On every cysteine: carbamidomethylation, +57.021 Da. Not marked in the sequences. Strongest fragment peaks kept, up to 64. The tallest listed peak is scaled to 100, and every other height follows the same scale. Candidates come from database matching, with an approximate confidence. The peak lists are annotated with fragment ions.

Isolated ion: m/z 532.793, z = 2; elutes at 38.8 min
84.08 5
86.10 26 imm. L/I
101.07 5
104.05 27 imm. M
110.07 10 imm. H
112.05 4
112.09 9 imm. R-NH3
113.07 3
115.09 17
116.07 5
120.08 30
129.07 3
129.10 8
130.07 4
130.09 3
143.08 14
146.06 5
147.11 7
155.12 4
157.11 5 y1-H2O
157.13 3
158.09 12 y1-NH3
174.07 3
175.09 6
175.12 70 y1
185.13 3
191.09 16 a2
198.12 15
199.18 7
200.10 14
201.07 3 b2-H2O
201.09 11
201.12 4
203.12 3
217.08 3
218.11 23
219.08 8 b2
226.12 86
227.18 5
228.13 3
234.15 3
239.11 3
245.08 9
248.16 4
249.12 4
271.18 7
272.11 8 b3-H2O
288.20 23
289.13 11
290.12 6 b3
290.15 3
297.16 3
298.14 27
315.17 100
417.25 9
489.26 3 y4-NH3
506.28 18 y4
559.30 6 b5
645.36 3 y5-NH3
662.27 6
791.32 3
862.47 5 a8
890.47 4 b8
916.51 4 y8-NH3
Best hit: MSALRPPHR - fairly high
Mods: none | Formula: C45H77N17O11S | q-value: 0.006 | Observed mass: 1063.571 Da

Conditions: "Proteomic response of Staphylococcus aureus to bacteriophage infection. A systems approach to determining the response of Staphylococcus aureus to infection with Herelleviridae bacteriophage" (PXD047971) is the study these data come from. The biological source of the sample is Staphylococcus aureus. Conditions of this sample: strain: SA191REV (sequence type 239); material: cells; medium: LB. Cleavage enzyme: trypsin. The measurements were made on Q Exactive HF.